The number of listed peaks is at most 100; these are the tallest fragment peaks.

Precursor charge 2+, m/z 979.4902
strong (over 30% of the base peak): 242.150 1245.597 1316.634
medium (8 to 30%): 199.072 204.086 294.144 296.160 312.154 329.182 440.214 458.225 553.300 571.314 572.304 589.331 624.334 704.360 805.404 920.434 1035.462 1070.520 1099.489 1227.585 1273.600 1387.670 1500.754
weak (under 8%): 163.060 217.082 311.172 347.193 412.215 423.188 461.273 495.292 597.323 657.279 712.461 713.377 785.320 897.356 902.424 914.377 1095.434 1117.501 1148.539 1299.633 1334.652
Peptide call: ESLQLAAPIDDTDQEGKK
Probability correct: 0.99
Alternative assignments: -
Modified residues: none; Molecular formula: C82H136N22O33; Calculated monoisotopic mass: 1956.9640 Da; Precursor mass error: +0.9 ppm; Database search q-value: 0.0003; Measured neutral mass: 1956.966 Da; Order taken from the database: E1-S2, L3-Q4, E15-K18
Peak labels: 199.072 -> b2-H2O; 217.082 -> b2; 242.150 -> int LQ; 311.172 -> int SLQ-H2O; 312.154 -> b3-H2O; 329.182 -> int SLQ; 440.214 -> b4-H2O; 458.225 -> b4; 461.273 -> y4; 553.300 -> b5-H2O; 571.314 -> b5; 572.304 -> y5-NH3; 589.331 -> y5; 624.334 -> b6-H2O; 704.360 -> y6; 713.377 -> b7; 805.404 -> y7; 902.424 -> y8-H2O; 920.434 -> y8; 1035.462 -> y9; 1148.539 -> y10; 1227.585 -> y11-H2O; 1245.597 -> y11; 1316.634 -> y12; 1387.670 -> y13; 1500.754 -> y14

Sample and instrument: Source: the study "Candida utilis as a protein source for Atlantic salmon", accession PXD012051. Species of origin: Salmo salar. Sample conditions: material: blood plasma. Cleavage enzyme: trypsin. These spectra were measured on Q Exactive.